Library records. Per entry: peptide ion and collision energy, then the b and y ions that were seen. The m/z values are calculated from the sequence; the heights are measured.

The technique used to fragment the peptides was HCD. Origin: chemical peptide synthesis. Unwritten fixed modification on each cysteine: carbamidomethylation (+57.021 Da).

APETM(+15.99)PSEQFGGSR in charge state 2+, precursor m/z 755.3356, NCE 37
169.097	131	b2
175.119	48	y1
262.151	12	y2
298.140	65	b3
319.172	15	y3
376.194	67	y4
399.187	64	b4
482.728	59	y9++
523.262	56	y5
546.223	27	b5
556.245	8	y10++
651.321	102	y6
719.817	10	y13++
780.363	62	y7
867.396	90	y8
964.448	999	y9
1111.484	42	y10
1212.531	27	y11
1341.574	18	y12

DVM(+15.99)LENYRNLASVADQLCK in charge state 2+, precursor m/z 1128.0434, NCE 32
147.113	126	y1
215.103	104	b2
307.143	999	y2
362.138	247	b3
420.228	331	y3
475.222	44	b4
548.286	339	y4
576.261	67	b9++
604.265	50	b5
632.803	120	b10++
663.313	166	y5
711.838	48	b12++
734.350	303	y6
769.393	53	y13++
826.415	133	y14++
833.419	53	y7
890.936	42	y15++
918.433	73	b16++
920.451	200	y8
947.478	65	y16++
991.488	120	y9
1070.530	50	y18++
1151.515	64	b9
1218.615	60	y11
1264.599	66	b10
1335.636	142	b11
1422.668	92	b12
1537.779	43	y13
1592.774	103	b14
1707.801	182	b15
1835.859	70	b16

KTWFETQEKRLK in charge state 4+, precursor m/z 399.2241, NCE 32
147.113	483	y1
230.150	227	b2
260.197	177	y2
337.221	43	y5++
401.251	129	y6++
416.229	227	b3
416.298	485	y3
451.775	903	y7++
516.296	538	y8++
544.393	847	y4
563.298	336	b4
589.830	268	y9++
673.436	999	y5
801.494	362	y6
902.542	181	y7